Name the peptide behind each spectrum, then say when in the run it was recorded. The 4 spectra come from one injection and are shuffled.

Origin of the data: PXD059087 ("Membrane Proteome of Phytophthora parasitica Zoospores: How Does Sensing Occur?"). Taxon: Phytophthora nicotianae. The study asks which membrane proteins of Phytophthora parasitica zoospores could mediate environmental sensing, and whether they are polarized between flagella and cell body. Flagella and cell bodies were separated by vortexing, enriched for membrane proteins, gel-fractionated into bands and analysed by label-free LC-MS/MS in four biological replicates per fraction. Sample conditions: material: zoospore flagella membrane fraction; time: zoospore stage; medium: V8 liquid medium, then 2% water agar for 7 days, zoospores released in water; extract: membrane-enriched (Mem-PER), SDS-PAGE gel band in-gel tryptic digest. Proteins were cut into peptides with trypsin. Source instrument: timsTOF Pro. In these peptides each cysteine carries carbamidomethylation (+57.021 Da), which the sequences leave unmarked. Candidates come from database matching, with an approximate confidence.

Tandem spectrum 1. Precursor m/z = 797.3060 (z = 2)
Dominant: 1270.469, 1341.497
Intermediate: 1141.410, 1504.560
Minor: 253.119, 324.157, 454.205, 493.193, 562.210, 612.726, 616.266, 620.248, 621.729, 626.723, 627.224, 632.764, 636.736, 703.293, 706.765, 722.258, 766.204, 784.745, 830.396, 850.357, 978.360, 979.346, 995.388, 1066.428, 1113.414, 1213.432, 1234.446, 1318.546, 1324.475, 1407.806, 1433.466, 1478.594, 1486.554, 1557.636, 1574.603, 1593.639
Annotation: 253.12 = y2; 324.16 = y3; 493.19 = EYEA internal; 562.21 = b9-H2O++; 616.27 = y5; 620.25 = b5; 626.72 = b10-H2O++; 627.22 = b10-NH3++; 978.36 = b8; 1113.41 = a9; 1141.41 = b9; 1270.47 = b10; 1318.55 = y11; 1324.48 = b11-NH3; 1341.50 = b11; 1478.59 = y12; 1486.55 = b12-H2O; 1504.56 = b12
Candidate: DCSEKNDEYEAYA
Reliability: 99%
RT (min): 15.3

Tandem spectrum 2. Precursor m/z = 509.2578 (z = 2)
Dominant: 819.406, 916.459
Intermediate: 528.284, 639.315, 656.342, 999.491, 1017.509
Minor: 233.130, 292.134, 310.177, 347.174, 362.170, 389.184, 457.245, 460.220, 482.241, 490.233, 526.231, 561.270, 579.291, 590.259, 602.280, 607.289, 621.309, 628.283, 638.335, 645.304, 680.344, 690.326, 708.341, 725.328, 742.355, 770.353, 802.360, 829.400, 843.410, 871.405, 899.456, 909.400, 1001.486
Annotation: 310.18 = y2; 347.17 = QAF internal; 362.17 = b3; 389.18 = PYQ internal; 457.25 = y3; 460.22 = PYQA internal; 490.23 = b4; 528.28 = y4; 561.27 = b5; 607.29 = PYQAF internal; 639.32 = y5-NH3; 656.34 = y5; 680.34 = a6; 690.33 = b6-H2O; 708.34 = b6; 770.35 = PYQAFY internal; 819.41 = y6; 843.41 = a7; 871.41 = b7; 916.46 = y7; 1017.51 = parent
Candidate: TPYQAFYK
Reliability: 99%
RT (min): 17.3

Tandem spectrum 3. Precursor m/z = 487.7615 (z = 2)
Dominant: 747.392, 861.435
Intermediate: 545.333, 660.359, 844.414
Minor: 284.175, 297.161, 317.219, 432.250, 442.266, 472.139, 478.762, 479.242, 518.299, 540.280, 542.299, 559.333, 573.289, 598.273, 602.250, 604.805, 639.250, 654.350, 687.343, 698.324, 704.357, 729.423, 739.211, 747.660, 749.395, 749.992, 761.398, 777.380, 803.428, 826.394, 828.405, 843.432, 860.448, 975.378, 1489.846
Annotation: 297.16 = b3-H2O; 317.22 = y3; 432.25 = y4; 478.76 = parent-H2O++; 545.33 = y5; 660.36 = y6; 747.39 = y7; 828.41 = b8; 843.43 = y8-H2O; 844.41 = y8-NH3; 861.44 = y8
Candidate: LNSDIN[+0.9840]GIK
Reliability: 99%
RT (min): 15.2

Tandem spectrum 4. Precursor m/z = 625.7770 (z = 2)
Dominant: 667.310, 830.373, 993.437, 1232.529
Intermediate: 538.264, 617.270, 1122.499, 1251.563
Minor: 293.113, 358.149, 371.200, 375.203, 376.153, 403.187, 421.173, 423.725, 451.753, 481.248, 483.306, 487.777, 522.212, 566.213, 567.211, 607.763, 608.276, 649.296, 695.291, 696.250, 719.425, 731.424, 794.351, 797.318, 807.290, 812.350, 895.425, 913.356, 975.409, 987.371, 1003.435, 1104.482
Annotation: 293.11 = EY internal; 375.20 = y3; 421.17 = b3; 538.26 = y4; 567.21 = b4-NH3; 649.30 = y5-H2O; 667.31 = y5; 696.25 = b5-NH3; 812.35 = y6-H2O; 830.37 = y6; 987.37 = b7-H2O; 993.44 = y7; 1104.48 = y8-H2O
Candidate: QEYYEYEAR
Reliability: 99%
RT (min): 13.2